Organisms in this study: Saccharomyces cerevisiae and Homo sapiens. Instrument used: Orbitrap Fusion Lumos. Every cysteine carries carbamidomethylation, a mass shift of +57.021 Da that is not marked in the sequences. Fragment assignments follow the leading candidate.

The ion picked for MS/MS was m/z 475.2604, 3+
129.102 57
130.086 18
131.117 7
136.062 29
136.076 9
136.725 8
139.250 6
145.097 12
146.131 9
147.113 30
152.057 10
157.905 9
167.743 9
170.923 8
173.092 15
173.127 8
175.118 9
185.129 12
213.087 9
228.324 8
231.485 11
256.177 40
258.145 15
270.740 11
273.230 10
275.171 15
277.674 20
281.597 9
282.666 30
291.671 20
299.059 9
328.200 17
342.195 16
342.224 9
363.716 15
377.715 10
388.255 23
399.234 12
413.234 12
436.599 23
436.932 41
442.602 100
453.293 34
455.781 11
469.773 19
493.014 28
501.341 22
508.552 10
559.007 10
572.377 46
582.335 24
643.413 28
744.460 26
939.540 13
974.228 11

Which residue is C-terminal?
Residue: lysine (K).

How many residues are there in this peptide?
12 residues.

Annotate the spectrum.
- y1-H2O, 129.102
- y1-NH3, 130.086
- int(TA-CO), 145.097
- y1, 147.113
- int(TA), 173.092
- int(AL), 185.129
- b2, 256.177
- y2-NH3, 258.145
- y2, 275.171
- b5-H3PO4++, 291.671
- b6-H3PO4++, 342.195
- b7-H3PO4++, 377.715
- y3, 388.255
- b8-H3PO4++, 413.234
- precursor-H3PO4+++, 442.602
- b4-H3PO4, 453.293
- b9-H3PO4++, 469.773
- y4, 501.341
- y5, 572.377
- b5-H3PO4, 582.335
- y6, 643.413
- y7, 744.460

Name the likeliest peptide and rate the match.
RVS[Phospho]KETAALLQK
Confidence: 0.99
Next best: none

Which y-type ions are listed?
y1, y2, y3, y4, y5, y6 and y7.

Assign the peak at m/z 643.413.
Ion: y6. m/z: 643.413. Corresponds to the last 6 residues (AALLQK), charge 1+.